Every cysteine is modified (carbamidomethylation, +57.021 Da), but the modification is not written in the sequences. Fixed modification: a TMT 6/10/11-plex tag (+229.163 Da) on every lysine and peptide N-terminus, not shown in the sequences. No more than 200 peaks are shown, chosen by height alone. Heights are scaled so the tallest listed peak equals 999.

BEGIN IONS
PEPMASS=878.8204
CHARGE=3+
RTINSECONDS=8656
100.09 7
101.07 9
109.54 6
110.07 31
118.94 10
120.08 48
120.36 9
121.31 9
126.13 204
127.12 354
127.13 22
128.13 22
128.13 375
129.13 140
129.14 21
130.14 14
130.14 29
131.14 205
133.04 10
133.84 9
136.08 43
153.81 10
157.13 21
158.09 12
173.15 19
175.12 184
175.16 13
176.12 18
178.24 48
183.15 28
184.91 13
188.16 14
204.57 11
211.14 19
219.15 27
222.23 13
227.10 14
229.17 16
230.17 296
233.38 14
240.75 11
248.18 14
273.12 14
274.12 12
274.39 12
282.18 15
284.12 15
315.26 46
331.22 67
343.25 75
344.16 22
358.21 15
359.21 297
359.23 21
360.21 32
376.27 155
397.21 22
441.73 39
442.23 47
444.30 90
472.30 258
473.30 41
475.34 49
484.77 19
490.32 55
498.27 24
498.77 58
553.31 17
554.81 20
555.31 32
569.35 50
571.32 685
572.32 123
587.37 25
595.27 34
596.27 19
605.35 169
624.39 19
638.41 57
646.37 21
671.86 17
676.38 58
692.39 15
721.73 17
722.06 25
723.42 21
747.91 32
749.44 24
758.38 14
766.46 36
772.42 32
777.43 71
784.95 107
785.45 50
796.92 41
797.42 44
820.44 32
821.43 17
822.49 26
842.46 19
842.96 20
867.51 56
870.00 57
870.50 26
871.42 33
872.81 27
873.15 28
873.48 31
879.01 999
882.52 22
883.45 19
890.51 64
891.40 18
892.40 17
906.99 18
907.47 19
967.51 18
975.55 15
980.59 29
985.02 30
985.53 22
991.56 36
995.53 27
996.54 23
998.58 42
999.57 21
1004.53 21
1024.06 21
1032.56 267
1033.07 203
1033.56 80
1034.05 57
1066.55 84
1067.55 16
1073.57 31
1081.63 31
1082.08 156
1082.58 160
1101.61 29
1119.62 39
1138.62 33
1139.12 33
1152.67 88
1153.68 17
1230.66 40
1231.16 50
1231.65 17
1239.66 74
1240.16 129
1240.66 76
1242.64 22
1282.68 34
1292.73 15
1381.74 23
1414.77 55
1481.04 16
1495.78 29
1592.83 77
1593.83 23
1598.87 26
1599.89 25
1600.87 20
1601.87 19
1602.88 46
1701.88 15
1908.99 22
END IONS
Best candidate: ELPPGVEDLLNKGQDPLADR, very strong, 99%
Calculated monoisotopic mass: 2633.4430 Da | Precursor mass error: -1.4 ppm | Cleavages seen: 12 of 19 | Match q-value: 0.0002 | Protein: Major vault protein (MVP, A0ABI7ZBV4) | Position in protein: 418-437 | Taxon: Felis catus | Stretches of unproven order: N11-K12, G13-D15, P16-D19
Peak annotations:
175.12: y1 +R
571.32: y5
871.42: y8 +GQD
671.86: y10(2+) +NK
784.95: y12(2+) +LL
842.46: y13(2+) +D
906.99: y14(2+) +E
985.02: y16(2+) +GV
1082.08: y18(2+) +PP
721.73: y18(3+)
1138.62: y19(2+) +L
359.21: b1 +E
472.30: b2 +L
569.35: b3 +P
723.42: b5 +PG
822.49: b6 +V
1066.55: b8 +ED
1292.73: b10 +LL
882.52: b12(2+) +NK
1032.56: b15(2+) +GQD
1230.66: b19(2+)
158.09: y1-NH3
273.12: y2-NH3
344.16: y3-NH3
553.31: y5-H2O
1073.57: y18-NH3(2+)
1024.06: b15-NH3(2+)
331.22: a1
444.30: a2
872.81: precursor-H2O(3+)
183.15: int(LP-CO)
211.14: int(LP)
282.18: int(PLA)
397.21: int(DPLA)
595.27: int(PPGVED)
101.07: imm Q
230.17: intact tag
126.13: reporter
127.12: reporter
127.13: reporter
128.13: reporter
128.13: reporter
129.13: reporter
129.14: reporter
130.14: reporter
130.14: reporter
131.14: reporter
176.12: y1 M+1
360.21: b1 M+1
473.30: b2 M+1
572.32: y5 M+1
596.27: int(PPGVED) M+1
722.06: y18(3+) M+1
785.45: y12(2+) M+1
842.96: y13(2+) M+1
873.15: precursor-H2O(3+) M+1
873.48: precursor-H2O(3+) M+2
1033.07: b15(2+) M+1
1067.55: b8 M+1
1082.58: y18(2+) M+1
1139.12: y19(2+) M+1
1231.16: b19(2+) M+1
1231.65: b19(2+) M+2

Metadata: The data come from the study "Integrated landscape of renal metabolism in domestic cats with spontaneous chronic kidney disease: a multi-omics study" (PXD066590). The sample is from Felis catus. Conditions of this sample: material: kidney cortex. For digestion, trypsin was used. The instrument was Orbitrap Fusion Lumos.